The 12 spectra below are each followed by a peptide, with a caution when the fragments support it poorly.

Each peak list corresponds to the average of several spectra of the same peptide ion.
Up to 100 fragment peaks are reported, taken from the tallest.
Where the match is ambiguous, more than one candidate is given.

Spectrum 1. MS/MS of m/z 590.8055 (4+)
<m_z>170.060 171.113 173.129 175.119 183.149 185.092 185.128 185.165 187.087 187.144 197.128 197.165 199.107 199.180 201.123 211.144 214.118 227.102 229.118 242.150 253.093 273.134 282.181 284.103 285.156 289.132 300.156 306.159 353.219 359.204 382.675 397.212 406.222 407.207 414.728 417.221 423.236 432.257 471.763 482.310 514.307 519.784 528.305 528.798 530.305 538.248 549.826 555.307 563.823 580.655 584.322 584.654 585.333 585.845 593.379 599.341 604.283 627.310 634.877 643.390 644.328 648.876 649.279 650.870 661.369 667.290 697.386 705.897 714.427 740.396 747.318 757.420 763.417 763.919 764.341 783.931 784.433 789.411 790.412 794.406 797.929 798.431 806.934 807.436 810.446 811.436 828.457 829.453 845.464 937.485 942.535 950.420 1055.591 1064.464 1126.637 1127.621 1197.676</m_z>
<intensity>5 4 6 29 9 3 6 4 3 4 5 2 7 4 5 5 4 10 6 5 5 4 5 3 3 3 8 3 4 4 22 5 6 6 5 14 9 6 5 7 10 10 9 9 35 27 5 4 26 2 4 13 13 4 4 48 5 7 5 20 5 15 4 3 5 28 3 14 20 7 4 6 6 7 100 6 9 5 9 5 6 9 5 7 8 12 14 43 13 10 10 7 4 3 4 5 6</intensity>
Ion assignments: 171.113 [internal AV], 175.119 [y1], 183.149 [internal PI-CO], 185.128 [internal IA], 199.107 [internal PE-CO], 211.144 [internal PI], 214.118 [internal VN], 227.102 [internal PE], 242.150 [internal AAV], 253.093 [internal HD], 282.181 [internal PIA], 285.156 [internal AVN], 289.132 [y2-NH3], 306.159 [y2], 353.219 [internal PIAA], 382.675 [y6^2+], 397.212 [internal DPIA], 407.207 [y3], 423.236 [b7^2+], 471.763 [b8^2+], 528.305 [b9^2+], 528.798 [b9^2+ isotope], 538.248 [y4], 555.307 [b10-NH3^2+], 563.823 [b10^2+], 593.379 [b5], 599.341 [b11^2+], 648.876 [b12^2+], 649.279 [y5-H2O], 667.290 [y5], 697.386 [b13-NH3^2+], 705.897 [b13^2+], 747.318 [y6-NH3], 764.341 [y6], 845.464 [b7], 950.420 [y7], 1055.591 [b9], 1064.464 [y8], 1126.637 [b10], 1197.676 [b11]
Best match: KITIHHDPIAAVNWPEMTMR - near certain, 99%

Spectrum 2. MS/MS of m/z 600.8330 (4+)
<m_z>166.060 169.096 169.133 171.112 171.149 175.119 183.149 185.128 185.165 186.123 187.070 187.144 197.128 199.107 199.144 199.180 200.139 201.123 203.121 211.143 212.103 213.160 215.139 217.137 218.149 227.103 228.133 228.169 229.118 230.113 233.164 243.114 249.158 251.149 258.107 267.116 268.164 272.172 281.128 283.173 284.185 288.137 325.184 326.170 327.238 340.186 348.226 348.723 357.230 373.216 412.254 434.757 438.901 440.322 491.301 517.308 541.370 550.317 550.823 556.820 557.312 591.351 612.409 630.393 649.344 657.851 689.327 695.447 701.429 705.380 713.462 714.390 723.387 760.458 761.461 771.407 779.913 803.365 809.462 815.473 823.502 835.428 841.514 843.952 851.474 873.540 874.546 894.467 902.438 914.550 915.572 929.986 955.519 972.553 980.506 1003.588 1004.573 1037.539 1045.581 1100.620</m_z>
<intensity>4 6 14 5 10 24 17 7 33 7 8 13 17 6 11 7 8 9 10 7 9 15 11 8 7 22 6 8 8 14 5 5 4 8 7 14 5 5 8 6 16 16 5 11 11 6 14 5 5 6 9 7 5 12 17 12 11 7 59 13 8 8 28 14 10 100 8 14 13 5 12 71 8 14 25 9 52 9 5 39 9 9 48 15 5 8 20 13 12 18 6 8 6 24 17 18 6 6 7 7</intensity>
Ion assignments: 175.119 [y1], 211.143 [b2-NH3], 228.169 [b2], 327.238 [b3], 348.226 [b7-H2O^2+], 348.723 [b7-NH3^2+], 357.230 [b7^2+], 373.216 [y3], 434.757 [y7^2+], 438.901 [y11^3+], 440.322 [b4], 491.301 [y8^2+], 541.370 [b5], 556.820 [y9^2+], 557.312 [y9^2+ isotope], 612.409 [b6], 649.344 [y11-NH3^2+], 657.851 [y11^2+], 695.447 [b7-H2O], 705.380 [y12-H2O^2+], 713.462 [b7], 714.390 [y12^2+], 723.387 [y6-NH3], 771.407 [y13-NH3^2+], 779.913 [y13^2+], 835.428 [y14-H2O^2+], 851.474 [y7-NH3], 955.519 [b9-H2O], 1037.539 [y18^2+]
Best match: KVVITATQ(+0.98)MLDSMIKNPRPTR - very likely, 95%

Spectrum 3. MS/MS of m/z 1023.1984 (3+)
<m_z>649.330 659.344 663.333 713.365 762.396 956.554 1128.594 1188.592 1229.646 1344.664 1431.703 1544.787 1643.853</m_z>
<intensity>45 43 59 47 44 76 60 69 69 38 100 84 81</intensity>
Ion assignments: 659.344 [y6], 663.333 [b12^2+], 762.396 [b14^2+], 956.554 [y9], 1128.594 [y11], 1188.592 [b11], 1229.646 [y12], 1344.664 [y13], 1431.703 [y14], 1544.787 [y15], 1643.853 [y16]
Best match: LADRGYVLENGHVVLSDTGDALLANEAVR - very likely, 90%

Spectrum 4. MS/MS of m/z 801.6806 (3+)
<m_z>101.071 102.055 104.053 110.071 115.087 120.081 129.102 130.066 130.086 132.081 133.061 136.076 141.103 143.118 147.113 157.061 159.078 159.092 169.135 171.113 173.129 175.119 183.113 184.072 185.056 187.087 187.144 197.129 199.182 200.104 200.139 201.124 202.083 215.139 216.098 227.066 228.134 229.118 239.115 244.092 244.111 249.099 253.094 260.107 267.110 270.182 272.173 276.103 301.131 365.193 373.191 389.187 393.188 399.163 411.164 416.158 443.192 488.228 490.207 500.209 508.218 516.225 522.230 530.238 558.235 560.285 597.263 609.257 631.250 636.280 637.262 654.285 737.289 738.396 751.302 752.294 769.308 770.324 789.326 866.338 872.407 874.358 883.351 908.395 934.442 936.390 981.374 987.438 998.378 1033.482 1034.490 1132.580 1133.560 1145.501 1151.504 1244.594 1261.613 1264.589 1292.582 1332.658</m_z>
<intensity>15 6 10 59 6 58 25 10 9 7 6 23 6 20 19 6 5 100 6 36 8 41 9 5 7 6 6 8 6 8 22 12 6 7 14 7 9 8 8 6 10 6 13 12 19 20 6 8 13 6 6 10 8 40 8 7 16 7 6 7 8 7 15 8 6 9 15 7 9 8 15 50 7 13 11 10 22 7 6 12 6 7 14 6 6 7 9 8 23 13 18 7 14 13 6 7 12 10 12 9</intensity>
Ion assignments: 101.071 [imm. Q], 102.055 [imm. E], 110.071 [imm. H], 120.081 [imm. F], 133.061 [y1], 136.076 [imm. Y], 143.118 [a2], 159.078 [internal TG], 159.092 [imm. W], 171.113 [b2], 201.124 [internal IN(+0.98)-CO], 216.098 [internal SQ], 229.118 [internal IN(+0.98)], 239.115 [internal TH], 244.092 [y2-H2O], 244.111 [internal GW], 249.099 [internal HE-H2O], 253.094 [internal HD], 267.110 [internal HE], 301.131 [internal YH], 393.188 [internal GPTH], 399.163 [y3], 411.164 [internal HDTG], 416.158 [internal YHD], 500.209 [y4], 516.225 [internal SQYH], 597.263 [y5], 636.280 [y6-H2O], 637.262 [y6-NH3], 654.285 [y6], 751.302 [y7-H2O], 752.294 [y7-NH3], 769.308 [y7], 770.324 [y7 isotope], 866.338 [y8-NH3], 872.407 [b7], 883.351 [y8], 987.438 [b8], 998.378 [y9], 1145.501 [b10], 1264.589 [a11], 1292.582 [b11]
Best match: LGWSQYHDTGFIN(+0.98)NN(+0.98)GPTHEN - very likely, 95%

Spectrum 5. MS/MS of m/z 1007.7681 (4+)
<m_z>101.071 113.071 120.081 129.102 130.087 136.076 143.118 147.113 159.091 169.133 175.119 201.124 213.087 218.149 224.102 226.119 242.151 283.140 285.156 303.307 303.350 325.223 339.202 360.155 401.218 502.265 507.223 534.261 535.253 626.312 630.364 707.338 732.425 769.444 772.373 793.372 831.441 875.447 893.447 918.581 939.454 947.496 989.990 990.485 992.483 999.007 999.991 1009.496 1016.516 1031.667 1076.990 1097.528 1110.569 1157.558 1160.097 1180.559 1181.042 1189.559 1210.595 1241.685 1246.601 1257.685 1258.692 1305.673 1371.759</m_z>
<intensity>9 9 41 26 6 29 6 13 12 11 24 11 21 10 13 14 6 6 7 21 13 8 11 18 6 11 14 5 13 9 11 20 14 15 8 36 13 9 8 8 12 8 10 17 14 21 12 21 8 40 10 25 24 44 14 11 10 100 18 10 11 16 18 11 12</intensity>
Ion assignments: 101.071 [imm. Q], 120.081 [imm. F], 129.102 [y1-H2O], 130.087 [y1-NH3], 147.113 [y1], 201.124 [y2-NH3], 218.149 [y2], 283.140 [internal PQG], 285.156 [internal NIG], 325.223 [b3], 339.202 [internal IPQ], 360.155 [internal PDF], 507.223 [internal PDFF], 535.253 [y5], 707.338 [y7], 769.444 [b14^2+], 793.372 [y22^3+], 918.581 [b9], 992.483 [y10], 1031.667 [b10], 1076.990 [y20^2+], 1157.558 [y22-CH4SO^2+], 1180.559 [y22-H2O^2+], 1181.042 [y22-NH3^2+], 1189.559 [y22^2+]
Best match: KPVPVLNIGLPDFFIPQGTQEEM(+15.99)RAELGLDATGMEAK - very likely, 90%

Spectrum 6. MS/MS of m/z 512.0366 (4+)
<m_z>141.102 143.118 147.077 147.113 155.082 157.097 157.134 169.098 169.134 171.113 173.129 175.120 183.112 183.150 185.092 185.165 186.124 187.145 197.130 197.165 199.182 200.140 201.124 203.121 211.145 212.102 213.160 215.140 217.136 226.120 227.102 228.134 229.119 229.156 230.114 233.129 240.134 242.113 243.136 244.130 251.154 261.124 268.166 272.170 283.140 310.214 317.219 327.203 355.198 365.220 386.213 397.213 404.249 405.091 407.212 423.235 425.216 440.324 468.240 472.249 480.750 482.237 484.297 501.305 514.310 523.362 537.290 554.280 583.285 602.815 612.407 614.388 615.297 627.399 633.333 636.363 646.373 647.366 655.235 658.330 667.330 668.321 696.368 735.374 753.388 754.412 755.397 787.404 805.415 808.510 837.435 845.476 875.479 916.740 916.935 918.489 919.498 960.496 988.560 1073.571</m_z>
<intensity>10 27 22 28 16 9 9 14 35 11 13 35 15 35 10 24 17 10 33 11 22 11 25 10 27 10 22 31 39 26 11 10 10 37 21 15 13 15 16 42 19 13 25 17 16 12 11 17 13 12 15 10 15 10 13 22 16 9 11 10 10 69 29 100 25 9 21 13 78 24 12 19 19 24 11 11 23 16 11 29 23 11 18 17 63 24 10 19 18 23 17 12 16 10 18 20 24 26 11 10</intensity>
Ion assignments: 175.120 [y1], 185.092 [y3-NH3^2+], 211.145 [b2-NH3], 272.170 [y2], 310.214 [b3-NH3], 386.213 [y3], 423.235 [y7^2+], 440.324 [b4], 480.750 [y8^2+], 514.310 [y4], 523.362 [b5-H2O], 537.290 [y9^2+], 602.815 [y10^2+], 612.407 [b6], 627.399 [y5], 658.330 [y11-NH3^2+], 845.476 [y7], 960.496 [y8], 1073.571 [y9]
Best match: KVVITATQMLDSMIKNPR - near certain, 99%

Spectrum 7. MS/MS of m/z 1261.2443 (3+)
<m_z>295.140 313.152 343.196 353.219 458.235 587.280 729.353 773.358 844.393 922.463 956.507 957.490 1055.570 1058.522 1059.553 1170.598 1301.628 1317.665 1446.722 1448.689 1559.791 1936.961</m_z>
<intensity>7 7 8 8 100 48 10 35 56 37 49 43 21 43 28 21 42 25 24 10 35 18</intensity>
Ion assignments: 353.219 [internal PLAA], 458.235 [y4], 587.280 [y5], 729.353 [b7], 773.358 [y6], 844.393 [y7], 957.490 [y8], 1058.522 [y9], 1301.628 [y11]
Best match: LEAGMNLYGQEMDETISPLAAN(+0.98)MGWTIAWEPADR - toss-up, 45%; or LEAGMN(+0.98)LYGQEMDETISPLAANMGWTIAWEPADR - long shot, 15%
The site of the modification is ambiguous.

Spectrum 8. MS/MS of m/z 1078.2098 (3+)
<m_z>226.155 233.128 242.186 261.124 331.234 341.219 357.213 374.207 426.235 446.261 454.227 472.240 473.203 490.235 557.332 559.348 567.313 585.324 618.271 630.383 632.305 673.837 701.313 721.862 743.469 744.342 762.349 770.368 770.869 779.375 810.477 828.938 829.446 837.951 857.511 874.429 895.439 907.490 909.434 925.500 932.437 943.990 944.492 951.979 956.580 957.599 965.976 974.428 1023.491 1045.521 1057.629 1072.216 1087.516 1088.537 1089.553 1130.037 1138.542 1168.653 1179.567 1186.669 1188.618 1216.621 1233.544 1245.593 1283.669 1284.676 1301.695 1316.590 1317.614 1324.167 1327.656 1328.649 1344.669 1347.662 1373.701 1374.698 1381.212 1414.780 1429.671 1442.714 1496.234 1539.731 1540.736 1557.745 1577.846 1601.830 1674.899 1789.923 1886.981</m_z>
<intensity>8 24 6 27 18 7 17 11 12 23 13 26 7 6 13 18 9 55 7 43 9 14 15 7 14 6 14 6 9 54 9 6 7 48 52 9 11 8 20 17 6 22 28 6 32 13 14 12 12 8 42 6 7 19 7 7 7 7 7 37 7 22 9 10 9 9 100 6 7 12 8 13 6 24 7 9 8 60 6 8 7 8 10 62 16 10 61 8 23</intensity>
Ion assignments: 226.155 [internal PK], 233.128 [internal PY-CO], 242.186 [b2], 261.124 [internal PY], 331.234 [y3], 357.213 [b3], 374.207 [internal PYL], 446.261 [y4], 454.227 [b4-H2O], 472.240 [b4], 473.203 [internal PDPY], 557.332 [a5], 559.348 [y5], 567.313 [b5-H2O], 585.324 [b5], 618.271 [internal PYLDE], 630.383 [y6], 701.313 [internal PDPYLD], 743.469 [y7], 770.869 [b13-H2O^2+], 810.477 [b7], 829.446 [y15-NH3^2+], 837.951 [y15^2+], 857.511 [y8], 907.490 [b8-H2O], 925.500 [b8], 943.990 [y17^2+], 944.492 [y17^2+ isotope], 956.580 [y9], 1057.629 [y10], 1072.216 [precursor-H2O^3+], 1168.653 [y11-H2O], 1179.567 [b20-H2O^2+], 1186.669 [y11], 1245.593 [b21^2+], 1284.676 [y12-NH3], 1301.695 [y12], 1328.649 [b11-H2O], 1414.780 [y13], 1496.234 [y26^2+], 1577.846 [y14], 1674.899 [y15], 1789.923 [y16], 1886.981 [y17]
Best match: KLDDLPKDYQ(+0.98)EPDPYLDETVNIALDLAK - near certain, 98%

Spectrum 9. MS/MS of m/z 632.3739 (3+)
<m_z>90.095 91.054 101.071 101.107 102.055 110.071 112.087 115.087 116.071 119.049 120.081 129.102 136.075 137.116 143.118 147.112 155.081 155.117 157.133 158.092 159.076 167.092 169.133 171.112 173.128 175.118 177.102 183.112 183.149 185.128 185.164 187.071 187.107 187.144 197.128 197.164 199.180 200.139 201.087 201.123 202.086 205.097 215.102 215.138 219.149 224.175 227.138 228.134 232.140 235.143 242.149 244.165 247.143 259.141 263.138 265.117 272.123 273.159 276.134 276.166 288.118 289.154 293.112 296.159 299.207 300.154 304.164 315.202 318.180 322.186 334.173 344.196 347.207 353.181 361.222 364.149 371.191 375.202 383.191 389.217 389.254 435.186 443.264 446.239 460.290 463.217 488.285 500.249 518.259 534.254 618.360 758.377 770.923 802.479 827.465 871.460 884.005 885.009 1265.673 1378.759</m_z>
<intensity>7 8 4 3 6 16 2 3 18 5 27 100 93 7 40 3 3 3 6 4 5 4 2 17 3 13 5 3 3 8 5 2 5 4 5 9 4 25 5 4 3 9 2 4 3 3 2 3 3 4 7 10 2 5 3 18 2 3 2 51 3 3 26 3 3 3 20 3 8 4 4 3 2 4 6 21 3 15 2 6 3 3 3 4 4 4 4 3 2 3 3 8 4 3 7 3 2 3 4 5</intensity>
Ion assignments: 101.107 [a1], 102.055 [imm. E], 112.087 [imm. R-NH3], 158.092 [y1-NH3], 169.133 [b3-H2O^2+], 175.118 [y1], 224.175 [b2-H2O], 259.141 [y2-NH3], 276.166 [y2], 618.360 [y11-H2O^2+], 758.377 [y7], 770.923 [y14^2+], 827.465 [y15^2+], 871.460 [y8], 884.005 [y16^2+]
Best match: KLLGETLLRLPGVNDTR - very likely, 90%

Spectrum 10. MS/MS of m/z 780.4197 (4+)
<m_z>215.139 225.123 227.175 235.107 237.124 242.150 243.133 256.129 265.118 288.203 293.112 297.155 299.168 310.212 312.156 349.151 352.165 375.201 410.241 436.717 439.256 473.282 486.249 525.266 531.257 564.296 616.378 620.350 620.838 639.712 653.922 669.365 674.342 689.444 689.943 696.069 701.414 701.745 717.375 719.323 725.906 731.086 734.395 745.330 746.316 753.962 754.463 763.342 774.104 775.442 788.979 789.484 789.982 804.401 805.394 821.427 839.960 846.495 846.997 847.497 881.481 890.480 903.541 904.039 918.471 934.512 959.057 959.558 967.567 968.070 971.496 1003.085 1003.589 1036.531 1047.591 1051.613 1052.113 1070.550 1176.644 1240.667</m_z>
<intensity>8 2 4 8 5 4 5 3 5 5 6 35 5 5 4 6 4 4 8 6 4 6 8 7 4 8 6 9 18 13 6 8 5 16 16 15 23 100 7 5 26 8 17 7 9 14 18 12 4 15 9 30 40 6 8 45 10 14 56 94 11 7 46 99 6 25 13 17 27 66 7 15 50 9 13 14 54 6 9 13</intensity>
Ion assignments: 288.203 [y2], 299.168 [internal NAL], 310.212 [internal PLV], 349.151 [internal SNF], 436.717 [b8^2+], 439.256 [internal PLVE], 473.282 [y4], 486.249 [b9^2+], 564.296 [b11^2+], 620.350 [y5], 620.838 [b12^2+], 669.365 [b13^2+], 717.375 [y6-NH3], 725.906 [b14^2+], 734.395 [y6], 775.442 [b15^2+], 804.401 [y7-NH3], 821.427 [y7], 839.960 [b16^2+], 881.481 [b17-H2O^2+], 890.480 [b17^2+], 934.512 [y8], 971.496 [b9], 1036.531 [b19^2+], 1047.591 [y9], 1176.644 [y10], 1240.667 [b12]
Best match: KIN(+0.98)GSYHAVVGLPLVETYELLSNFNALR - near certain, 99%

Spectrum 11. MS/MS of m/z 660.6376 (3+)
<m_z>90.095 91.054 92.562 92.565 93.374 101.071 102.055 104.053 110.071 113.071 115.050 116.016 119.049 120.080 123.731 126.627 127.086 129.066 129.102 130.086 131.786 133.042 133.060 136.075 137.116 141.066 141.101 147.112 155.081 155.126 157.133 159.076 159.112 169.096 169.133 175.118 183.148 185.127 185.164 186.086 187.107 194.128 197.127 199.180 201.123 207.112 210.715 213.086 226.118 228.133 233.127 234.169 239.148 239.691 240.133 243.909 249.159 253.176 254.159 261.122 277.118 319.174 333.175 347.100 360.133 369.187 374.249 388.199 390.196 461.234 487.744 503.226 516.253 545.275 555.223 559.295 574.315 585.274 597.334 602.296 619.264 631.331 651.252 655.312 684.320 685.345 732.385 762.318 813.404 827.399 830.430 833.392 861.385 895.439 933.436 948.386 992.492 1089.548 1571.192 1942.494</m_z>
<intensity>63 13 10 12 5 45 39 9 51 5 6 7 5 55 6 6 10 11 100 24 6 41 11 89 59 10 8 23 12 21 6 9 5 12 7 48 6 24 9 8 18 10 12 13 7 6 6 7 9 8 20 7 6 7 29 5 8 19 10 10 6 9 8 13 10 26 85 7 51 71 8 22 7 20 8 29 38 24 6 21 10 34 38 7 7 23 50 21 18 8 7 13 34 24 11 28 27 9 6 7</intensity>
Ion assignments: 101.071 [imm. Q], 102.055 [imm. E], 104.053 [imm. M], 120.080 [b2-H2O^2+], 129.102 [y1-H2O], 130.086 [y1-NH3], 133.042 [imm. C(cam)], 147.112 [y1], 186.086 [b3-NH3^2+], 239.148 [b2-H2O], 240.133 [b2-NH3], 333.175 [y3], 347.100 [internal C(+57.02)AD], 360.133 [internal CQQ], 388.199 [b3], 390.196 [y4], 461.234 [y5], 503.226 [b4], 574.315 [y6], 585.274 [b5-NH3], 602.296 [b5], 685.345 [y7-NH3], 762.318 [b6], 813.404 [y8-NH3], 830.430 [y8], 933.436 [y9], 948.386 [b8]
Best match: KQMDVC(+57.02)ADVCQQIAGGEK - near certain, 99%

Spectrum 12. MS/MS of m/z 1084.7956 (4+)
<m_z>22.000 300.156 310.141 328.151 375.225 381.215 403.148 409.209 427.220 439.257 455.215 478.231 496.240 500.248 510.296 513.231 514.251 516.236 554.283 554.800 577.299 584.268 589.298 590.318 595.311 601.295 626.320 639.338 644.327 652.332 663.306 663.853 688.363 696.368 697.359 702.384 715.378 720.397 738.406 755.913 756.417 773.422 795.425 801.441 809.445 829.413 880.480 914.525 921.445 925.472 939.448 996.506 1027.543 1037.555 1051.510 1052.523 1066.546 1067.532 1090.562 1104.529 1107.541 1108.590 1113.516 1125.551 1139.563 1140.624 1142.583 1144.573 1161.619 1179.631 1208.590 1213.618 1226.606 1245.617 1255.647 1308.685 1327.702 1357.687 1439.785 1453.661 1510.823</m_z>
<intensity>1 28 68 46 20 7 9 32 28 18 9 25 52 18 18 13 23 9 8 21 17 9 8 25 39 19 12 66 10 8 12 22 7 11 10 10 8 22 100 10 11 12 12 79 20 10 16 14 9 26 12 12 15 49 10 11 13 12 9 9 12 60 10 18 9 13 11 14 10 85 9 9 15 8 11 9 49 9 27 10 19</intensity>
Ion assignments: 300.156 [b3], 310.141 [internal PET-H2O], 328.151 [internal PET], 375.225 [y4], 403.148 [internal ASDE], 427.220 [internal PETV], 439.257 [internal PLEV], 455.215 [internal DPLE], 510.296 [b5], 514.251 [internal PETVS], 639.338 [b6], 720.397 [b7-H2O], 738.406 [b7], 795.425 [b8], 801.441 [y8], 914.525 [y9], 1037.555 [b10], 1108.590 [b11], 1161.619 [b12-H2O], 1179.631 [b12], 1308.685 [b13-H2O], 1439.785 [b14], 1510.823 [b15]
Best match: LADPLEVGELAAFLASDESSYLTGTQNVIDGGSTLPETVSVGI - very likely, 90%

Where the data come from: organism=Escherichia coli. These are HCD spectra.